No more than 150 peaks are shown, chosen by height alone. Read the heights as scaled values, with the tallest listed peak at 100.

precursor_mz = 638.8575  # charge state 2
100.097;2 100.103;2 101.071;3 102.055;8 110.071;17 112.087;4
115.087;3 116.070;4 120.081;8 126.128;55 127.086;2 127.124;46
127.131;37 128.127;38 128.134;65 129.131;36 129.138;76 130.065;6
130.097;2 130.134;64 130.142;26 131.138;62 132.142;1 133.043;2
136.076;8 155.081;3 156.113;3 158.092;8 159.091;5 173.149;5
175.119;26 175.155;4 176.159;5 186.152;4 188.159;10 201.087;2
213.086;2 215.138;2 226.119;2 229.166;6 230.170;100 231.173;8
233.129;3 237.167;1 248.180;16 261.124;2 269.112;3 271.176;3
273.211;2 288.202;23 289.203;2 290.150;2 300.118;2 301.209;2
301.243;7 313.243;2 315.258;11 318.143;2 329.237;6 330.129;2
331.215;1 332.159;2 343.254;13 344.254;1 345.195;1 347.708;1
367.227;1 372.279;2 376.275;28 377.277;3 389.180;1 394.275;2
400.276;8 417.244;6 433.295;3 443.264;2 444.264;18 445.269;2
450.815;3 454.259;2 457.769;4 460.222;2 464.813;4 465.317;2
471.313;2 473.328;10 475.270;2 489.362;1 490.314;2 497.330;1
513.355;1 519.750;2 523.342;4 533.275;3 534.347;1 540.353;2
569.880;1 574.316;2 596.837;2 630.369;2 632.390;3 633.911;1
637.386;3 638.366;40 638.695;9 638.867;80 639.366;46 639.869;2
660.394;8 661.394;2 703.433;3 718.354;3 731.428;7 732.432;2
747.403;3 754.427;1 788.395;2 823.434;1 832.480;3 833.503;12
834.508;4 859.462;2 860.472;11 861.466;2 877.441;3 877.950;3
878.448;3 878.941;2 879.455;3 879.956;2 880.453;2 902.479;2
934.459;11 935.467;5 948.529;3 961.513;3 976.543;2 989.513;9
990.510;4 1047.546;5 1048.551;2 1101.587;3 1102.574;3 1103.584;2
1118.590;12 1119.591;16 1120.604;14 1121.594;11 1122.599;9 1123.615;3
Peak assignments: 175.119 is y1+ +R | 288.202 is y2+ +L | 417.244 is y3+ +E | 877.441 is y7+ | 934.459 is y8+ +G | 343.254 is b1+ +[+229.1629]-L | 400.276 is b2+ +G | 497.330 is b3+ +P | 660.394 is b4+ +Y | 731.428 is b5+ +A | 860.472 is b6+ +E | 989.513 is b7+ +E | 158.092 is y1-NH3+ | 271.176 is y2-NH3+ | 315.258 is a1+ | 372.279 is a2+ | 703.433 is a5+ | 832.480 is a6+ | 961.513 is a7+ | 318.143 is GPY internal | 330.129 is AEE internal | 332.159 is PYA internal | 389.180 is GPYA internal | 102.055 is imm E | 112.087 is imm R-NH3 | 136.076 is imm Y | 230.170 is intact tag | 126.128 is reporter | 127.124 is reporter | 127.131 is reporter | 128.127 is reporter | 128.134 is reporter | 129.131 is reporter | 129.138 is reporter | 130.134 is reporter | 130.142 is reporter | 131.138 is reporter | 132.142 is reporter M+1 | 231.173 is intact tag M+1 | 289.203 is y2+ M+1 | 344.254 is b1+ M+1 | 661.394 is b4+ M+1 | 732.432 is b5+ M+1 | 878.448 is y7+ M+1 | 879.455 is y7+ M+2 | 880.453 is y7+ M+3 | 935.467 is y8+ M+1 | 990.510 is b7+ M+1
Likeliest peptide: [+229.1629]-LGPYAEELR (very high, 99%)
Monoisotopic mass: 1275.7026 Da; Precursor mass error: -1.7 ppm; Intensity explained: 59%; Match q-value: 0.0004; Protein: Apolipoprotein A-IV (APOA4, Q32PJ2); Location: 135-143; Organism: Bos taurus; Observed mass: 1275.700 Da; Order taken from the database: none
Looks chimeric with: [+229.1629]-VDPVNFK[+229.1629], 2+, precursor 638.89. Ions: 376.275 is y1+ | 444.264 is b2+ | 523.342 is y2+ | 637.386 is y3+ | 754.427 is b5+ | 833.503 is y5+ | 948.529 is y6+

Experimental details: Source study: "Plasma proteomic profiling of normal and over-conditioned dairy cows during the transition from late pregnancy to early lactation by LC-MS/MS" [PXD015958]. Biological source: Bos taurus. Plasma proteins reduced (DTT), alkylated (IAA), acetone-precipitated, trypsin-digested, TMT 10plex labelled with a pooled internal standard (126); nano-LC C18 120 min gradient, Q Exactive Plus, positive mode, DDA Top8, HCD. Sample details: strain: Holstein; material: blood plasma. The digest was prepared with trypsin. Mass spectrometer used: Q Exactive Plus.